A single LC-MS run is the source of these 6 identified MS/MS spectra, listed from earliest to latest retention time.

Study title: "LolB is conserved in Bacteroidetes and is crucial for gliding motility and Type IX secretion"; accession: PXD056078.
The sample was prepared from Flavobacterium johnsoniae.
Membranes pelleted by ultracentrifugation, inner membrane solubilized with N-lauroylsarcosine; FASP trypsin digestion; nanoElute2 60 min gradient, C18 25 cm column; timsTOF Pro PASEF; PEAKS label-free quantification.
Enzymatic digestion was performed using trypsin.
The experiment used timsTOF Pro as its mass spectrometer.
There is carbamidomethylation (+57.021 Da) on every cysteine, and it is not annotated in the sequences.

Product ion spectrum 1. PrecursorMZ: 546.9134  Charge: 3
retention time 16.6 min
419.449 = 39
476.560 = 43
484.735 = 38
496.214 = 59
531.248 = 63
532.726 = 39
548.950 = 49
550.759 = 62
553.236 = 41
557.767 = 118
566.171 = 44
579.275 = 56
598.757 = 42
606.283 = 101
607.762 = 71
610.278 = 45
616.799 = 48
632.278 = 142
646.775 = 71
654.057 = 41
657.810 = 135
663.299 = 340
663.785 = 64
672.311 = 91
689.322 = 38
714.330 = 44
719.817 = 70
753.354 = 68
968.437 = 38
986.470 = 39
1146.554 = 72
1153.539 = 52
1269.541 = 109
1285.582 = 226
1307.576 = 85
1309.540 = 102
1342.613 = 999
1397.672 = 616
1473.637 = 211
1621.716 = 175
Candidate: KQREDNTNQGGGGMF (85%)
Modified residues: none; Mass error: -2.0 ppm; Cleavages seen: 5 of 14; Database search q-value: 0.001
Marked peaks:
1342.613	b13
663.299	b13-NH3^2
1285.582	b12
1473.637	b14
557.767	b9^2
606.283	b11-NH3^2
753.354	b6-H2O
1153.539	b10-H2O
986.470	b8
484.735	b8-H2O^2

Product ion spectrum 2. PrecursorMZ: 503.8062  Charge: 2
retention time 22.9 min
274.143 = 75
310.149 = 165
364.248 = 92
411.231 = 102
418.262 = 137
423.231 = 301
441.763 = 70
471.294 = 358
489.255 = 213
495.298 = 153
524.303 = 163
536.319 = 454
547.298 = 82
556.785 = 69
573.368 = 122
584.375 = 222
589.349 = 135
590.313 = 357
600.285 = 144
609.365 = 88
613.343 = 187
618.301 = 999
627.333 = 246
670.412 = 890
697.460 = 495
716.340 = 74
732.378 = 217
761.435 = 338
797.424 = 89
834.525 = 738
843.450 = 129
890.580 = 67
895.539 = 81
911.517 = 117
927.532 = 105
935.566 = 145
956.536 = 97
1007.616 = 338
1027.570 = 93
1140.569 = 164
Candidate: ATHLLPQVK (99%)
Modified residues: none; Mass error: +0.7 ppm; Cleavages seen: 6 of 8; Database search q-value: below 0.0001
Marked peaks:
834.525	y7
697.460	y6
536.319	b5
471.294	y4
761.435	b7
423.231	b4
584.375	y5
310.149	b3
495.298	parent-NH3^2
935.566	y8

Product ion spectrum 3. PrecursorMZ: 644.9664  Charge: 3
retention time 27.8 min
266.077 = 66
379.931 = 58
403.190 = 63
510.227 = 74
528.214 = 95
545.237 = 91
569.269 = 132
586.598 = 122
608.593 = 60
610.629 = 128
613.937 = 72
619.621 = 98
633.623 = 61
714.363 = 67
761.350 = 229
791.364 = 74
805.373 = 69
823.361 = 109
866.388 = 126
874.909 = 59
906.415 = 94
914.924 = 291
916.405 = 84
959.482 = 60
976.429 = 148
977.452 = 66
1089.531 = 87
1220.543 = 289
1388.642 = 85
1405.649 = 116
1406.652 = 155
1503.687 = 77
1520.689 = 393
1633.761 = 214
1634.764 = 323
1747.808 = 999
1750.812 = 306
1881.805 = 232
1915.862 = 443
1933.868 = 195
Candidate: NANLDNAMIGNHVSYDGK (90%)
Modified residues: none; Mass error: -1.1 ppm; Cleavages seen: 7 of 17; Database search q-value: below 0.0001
Marked peaks:
1747.808	y16
1520.689	y14
1634.764	y15 iso1
1633.761	y15
1406.652	y13 iso1
976.429	y9
1405.649	y13
1089.531	y10
1388.642	y13-NH3
510.227	b5-H2O
805.373	y7
403.190	y7^2

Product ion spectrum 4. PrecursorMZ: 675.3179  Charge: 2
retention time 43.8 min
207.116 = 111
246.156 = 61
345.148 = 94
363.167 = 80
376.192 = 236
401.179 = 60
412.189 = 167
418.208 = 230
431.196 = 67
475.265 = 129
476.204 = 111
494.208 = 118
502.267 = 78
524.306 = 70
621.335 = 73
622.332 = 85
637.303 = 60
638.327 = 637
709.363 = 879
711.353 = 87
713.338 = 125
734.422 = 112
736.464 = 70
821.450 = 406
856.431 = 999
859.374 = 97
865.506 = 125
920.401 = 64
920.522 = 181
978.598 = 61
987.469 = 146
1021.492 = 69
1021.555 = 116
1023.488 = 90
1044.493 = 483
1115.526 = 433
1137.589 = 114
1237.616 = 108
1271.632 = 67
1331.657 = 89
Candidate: SFAGMFAYVSNR (99%)
Modified residues: none; Mass error: -1.6 ppm; Cleavages seen: 8 of 11; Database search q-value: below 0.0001
Marked peaks:
856.431	y7
709.363	y6
638.327	y5
1044.493	y9
1115.526	y10
376.192	y3
987.469	y8
475.265	y4
494.208	b5
476.204	b5-H2O
207.116	a2
363.167	b4

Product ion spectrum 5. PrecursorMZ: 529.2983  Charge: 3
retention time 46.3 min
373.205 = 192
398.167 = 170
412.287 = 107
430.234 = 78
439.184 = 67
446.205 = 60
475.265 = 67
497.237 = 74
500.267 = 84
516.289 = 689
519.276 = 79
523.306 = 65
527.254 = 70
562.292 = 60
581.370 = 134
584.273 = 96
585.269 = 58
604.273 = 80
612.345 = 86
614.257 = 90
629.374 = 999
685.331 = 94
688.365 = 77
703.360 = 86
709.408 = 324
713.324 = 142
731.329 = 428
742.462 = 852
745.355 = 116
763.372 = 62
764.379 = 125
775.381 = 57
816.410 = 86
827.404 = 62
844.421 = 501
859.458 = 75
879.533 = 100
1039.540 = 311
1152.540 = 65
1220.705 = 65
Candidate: VPGQDSFIILNNIR (90%)
Modified residues: none; Mass error: +6.7 ppm; Cleavages seen: 5 of 13; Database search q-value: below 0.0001
Marked peaks:
629.374	y5
742.462	y6
516.289	y4
844.421	b8
398.167	PGQD internal
713.324	b7-H2O
584.273	b6
612.345	y5-NH3
497.237	b5

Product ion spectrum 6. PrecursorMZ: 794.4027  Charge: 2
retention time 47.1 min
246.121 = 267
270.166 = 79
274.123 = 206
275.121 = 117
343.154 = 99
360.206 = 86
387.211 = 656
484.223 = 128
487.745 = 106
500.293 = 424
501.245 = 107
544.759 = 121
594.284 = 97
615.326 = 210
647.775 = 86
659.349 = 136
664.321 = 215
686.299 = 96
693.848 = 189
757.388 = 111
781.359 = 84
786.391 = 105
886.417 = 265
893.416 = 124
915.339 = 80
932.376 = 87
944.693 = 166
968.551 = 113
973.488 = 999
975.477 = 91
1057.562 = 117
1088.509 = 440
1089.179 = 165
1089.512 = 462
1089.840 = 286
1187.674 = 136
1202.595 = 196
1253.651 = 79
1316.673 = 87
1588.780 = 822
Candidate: CILLDPYANAFYK (90%)
Modified residues: only the fixed ones; Mass error: +6.6 ppm; Cleavages seen: 4 of 12; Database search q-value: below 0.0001
Marked peaks:
973.488	y8
387.211	b3
1089.512	y9 iso1
1088.509	y9
500.293	b4
615.326	b5
274.123	b2
544.759	y9^2